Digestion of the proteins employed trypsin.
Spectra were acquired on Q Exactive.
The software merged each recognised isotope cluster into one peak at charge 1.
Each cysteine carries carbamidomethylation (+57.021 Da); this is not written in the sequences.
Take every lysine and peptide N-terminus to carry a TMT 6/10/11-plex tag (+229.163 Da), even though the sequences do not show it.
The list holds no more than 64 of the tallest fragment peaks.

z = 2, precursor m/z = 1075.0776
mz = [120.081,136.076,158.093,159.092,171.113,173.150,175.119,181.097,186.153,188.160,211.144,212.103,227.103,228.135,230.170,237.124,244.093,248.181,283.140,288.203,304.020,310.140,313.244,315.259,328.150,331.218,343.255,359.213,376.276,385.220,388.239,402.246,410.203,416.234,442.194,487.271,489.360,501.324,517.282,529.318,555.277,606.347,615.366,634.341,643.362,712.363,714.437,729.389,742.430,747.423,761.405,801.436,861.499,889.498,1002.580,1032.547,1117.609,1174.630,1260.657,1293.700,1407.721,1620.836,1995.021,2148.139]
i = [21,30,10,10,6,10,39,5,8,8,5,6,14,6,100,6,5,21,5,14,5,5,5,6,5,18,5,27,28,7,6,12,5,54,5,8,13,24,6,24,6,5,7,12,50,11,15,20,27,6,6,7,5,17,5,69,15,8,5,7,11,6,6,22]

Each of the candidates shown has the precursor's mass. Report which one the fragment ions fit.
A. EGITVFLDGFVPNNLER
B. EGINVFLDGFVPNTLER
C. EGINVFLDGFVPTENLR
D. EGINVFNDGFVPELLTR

Answer: C
Matched b and y fragment ions: 5 for A, 15 for B, 17 for C and 10 for D.

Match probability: 0.99
Ions assigned:
| m/z | ion |
|---|---|
| 175.119 | y1 |
| 288.203 | y2 |
| 402.246 | y3 |
| 729.389 | y6 |
| 1032.547 | y9 |
| 1260.657 | y11 |
| 1407.721 | y12 |
| 1620.836 | y14 |
| 359.213 | b1 |
| 416.234 | b2 |
| 529.318 | b3 |
| 643.362 | b4 |
| 742.430 | b5 |
| 889.498 | b6 |
| 1002.580 | b7 |
| 1117.609 | b8 |
| 1174.630 | b9 |
| 158.093 | y1-NH3 |
| 385.220 | y3-NH3 |
| 712.363 | y6-NH3 |
| 331.218 | a1 |
| 388.239 | a2 |
| 501.324 | a3 |
| 615.366 | a4 |
| 714.437 | a5 |
| 861.499 | a6 |
| 171.113 | int. GI |
| 228.135 | int. IN |
| 244.093 | int. EN |
| 310.140 | int. PTE-H2O |
| 328.150 | int. PTE |
| 442.194 | int. PTEN |
| 555.277 | int. PTENL |
| 120.081 | imm. F |
| 230.170 | cleaved tag |